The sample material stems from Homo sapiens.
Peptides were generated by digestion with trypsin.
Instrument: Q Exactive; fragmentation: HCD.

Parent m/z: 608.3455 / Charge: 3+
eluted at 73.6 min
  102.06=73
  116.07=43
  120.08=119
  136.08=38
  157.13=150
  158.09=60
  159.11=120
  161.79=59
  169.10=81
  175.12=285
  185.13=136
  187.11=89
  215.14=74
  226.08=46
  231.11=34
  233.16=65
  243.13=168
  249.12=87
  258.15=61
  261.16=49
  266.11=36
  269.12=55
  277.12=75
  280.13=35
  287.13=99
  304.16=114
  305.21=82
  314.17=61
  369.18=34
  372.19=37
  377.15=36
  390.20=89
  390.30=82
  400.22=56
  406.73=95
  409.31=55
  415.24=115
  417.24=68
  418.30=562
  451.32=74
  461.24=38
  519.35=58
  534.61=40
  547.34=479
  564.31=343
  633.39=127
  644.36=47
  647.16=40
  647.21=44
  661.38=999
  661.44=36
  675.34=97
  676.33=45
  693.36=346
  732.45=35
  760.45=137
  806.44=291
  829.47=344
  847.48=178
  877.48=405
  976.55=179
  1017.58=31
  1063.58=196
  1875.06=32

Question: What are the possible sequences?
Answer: [+304.2071]-LENVSVALEFLER
Conf.: almost certain, 99%

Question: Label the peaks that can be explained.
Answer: 175.12 (y1+), 304.16 (y2+), 417.24 (y3+), 564.31 (y4+), 693.36 (y5+), 806.44 (y6+), 877.48 (y7+), 976.55 (y8+), 1063.58 (y9+), 418.30 (b1+), 547.34 (b2+), 661.38 (b3+), 760.45 (b4+), 847.48 (b5+), 1017.58 (b7+), 158.09 (y1-NH3+), 287.13 (y2-NH3+), 400.22 (y3-NH3+), 675.34 (y5-H2O+), 676.33 (y5-NH3+), 644.36 (b3-NH3+), 829.47 (b5-H2O+), 390.30 (a1+), 519.35 (a2+), 633.39 (a3+), 732.45 (a4+), 157.13 (AL-CO internal), 159.11 (VS-CO internal), 169.10 (VS-H2O internal), 185.13 (AL internal), 187.11 (VS internal), 215.14 (LE-CO internal), 233.16 (FL-CO internal), 243.13 (LE internal), 249.12 (EF-CO internal), 258.15 (SVA internal), 261.16 (FL internal), 277.12 (EF internal), 314.17 (ALE internal), 372.19 (LEF-H2O internal), 390.20 (LEF internal), 461.24 (ALEF internal), 102.06 (imm(E)), 120.08 (imm(F)), 305.21 (intact tag)

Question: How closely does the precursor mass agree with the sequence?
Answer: Computed m/z 608.3460, giving -0.8 ppm error.

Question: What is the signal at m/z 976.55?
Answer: m/z 976.55 is identified as y8+, representing the last 8 residues (VALEFLER), charge 1+.